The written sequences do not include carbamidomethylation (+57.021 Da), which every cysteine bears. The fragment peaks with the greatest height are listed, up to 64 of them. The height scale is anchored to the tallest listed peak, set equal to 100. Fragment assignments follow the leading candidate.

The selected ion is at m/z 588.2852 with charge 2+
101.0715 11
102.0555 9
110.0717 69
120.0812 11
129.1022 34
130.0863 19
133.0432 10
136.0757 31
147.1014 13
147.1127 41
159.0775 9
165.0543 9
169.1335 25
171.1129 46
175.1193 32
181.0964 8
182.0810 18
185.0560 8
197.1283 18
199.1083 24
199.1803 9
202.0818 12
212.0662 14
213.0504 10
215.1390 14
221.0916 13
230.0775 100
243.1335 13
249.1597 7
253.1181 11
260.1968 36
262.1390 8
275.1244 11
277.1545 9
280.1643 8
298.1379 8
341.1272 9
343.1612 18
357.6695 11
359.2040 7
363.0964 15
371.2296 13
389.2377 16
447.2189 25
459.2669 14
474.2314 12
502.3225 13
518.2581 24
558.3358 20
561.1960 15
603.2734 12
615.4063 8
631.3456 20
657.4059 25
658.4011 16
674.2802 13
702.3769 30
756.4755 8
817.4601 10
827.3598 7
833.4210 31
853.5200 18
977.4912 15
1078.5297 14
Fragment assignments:
147.1127 y1+ +K
262.1390 y2+ +D
447.2189 y4+ +GQ
518.2581 y5+ +A
631.3456 y6+ +L
702.3769 y7+ +A
833.4210 y8+ +M
230.0775 b2+ +DN
343.1612 b3+ +I
129.1022 y1-H2O+
130.0863 y1-NH3+
212.0662 b2-H2O+
213.0504 b2-NH3+
202.0818 a2+
101.0715 immonium Q
First choice: DNIMALAGQDK (prob. 90%)
Calculated monoisotopic mass: 1174.5652 Da | Intensity explained: 34% | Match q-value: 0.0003 | From protein: Intraflagellar transport protein 144 (IFT144, A9XPA7) | Position in protein: 161-171 | Species: Chlamydomonas reinhardtii | Neutral mass: 1174.556 Da

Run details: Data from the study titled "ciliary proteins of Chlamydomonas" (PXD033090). Source organism: Chlamydomonas reinhardtii. Cilia isolated by pH shock deciliation and sucrose gradient; RIPA lysis, acetone precipitation, reduction/alkylation, trypsin digestion in SDC; nano-LC C18 (EASY-nLC1200) on Q Exactive HF-X, DDA top 20 HCD; label-free quantification. The sample: strain: 21gr (CC-1690, mt+); genotype: wild type; material: cilia. Cleaved with trypsin. These are HCD spectra.